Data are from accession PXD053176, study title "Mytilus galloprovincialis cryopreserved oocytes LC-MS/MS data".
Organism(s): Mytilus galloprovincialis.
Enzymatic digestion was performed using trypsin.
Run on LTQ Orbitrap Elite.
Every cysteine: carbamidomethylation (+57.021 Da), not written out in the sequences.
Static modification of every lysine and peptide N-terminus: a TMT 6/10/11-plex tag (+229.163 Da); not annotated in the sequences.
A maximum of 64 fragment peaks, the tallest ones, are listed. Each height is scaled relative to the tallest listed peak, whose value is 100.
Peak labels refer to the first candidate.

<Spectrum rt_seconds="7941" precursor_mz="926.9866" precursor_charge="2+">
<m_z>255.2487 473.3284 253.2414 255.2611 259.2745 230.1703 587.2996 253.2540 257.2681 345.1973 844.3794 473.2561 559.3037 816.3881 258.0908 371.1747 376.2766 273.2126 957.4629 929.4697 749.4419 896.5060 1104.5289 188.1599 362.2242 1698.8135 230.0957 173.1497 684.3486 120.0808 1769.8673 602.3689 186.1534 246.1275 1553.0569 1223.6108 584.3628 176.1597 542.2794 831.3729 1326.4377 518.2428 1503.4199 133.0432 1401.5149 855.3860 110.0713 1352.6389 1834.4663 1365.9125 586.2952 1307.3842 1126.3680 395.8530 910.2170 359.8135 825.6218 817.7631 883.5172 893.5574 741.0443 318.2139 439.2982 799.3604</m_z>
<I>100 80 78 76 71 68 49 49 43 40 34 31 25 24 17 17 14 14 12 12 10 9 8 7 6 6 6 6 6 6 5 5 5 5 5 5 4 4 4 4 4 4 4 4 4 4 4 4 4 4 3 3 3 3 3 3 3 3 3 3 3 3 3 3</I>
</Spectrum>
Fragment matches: 120.0808 (immonium F); 133.0432 (immonium C(cam)); 230.1703 (tag ion); 345.1973 (b1); 371.1747 (internal-PCI); 376.2766 (y1); 473.2561 (b2); 473.3284 (y2); 518.2428 (internal-PCIF); 559.3037 (a3); 584.3628 (y3-H2O); 587.2996 (b3); 602.3689 (y3); 684.3486 (b4); 749.4419 (y4); 816.3881 (a5); 844.3794 (b5); 896.5060 (y5); 929.4697 (a6); 957.4629 (b6); 1104.5289 (b7)
Interpretation: DQNPCIFFEPK
P(correct): 99%
Chemical formula: C79[13C]8H131N17[15N]2O23S
Theoretical neutral mass: 1851.9595 Da
Error: -0.5 ppm
Bonds covered: 10 of 10
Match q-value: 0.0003
Organism: Mytilus galloprovincialis
Neutral mass: 1851.959 Da
Residues the ladder does not order: none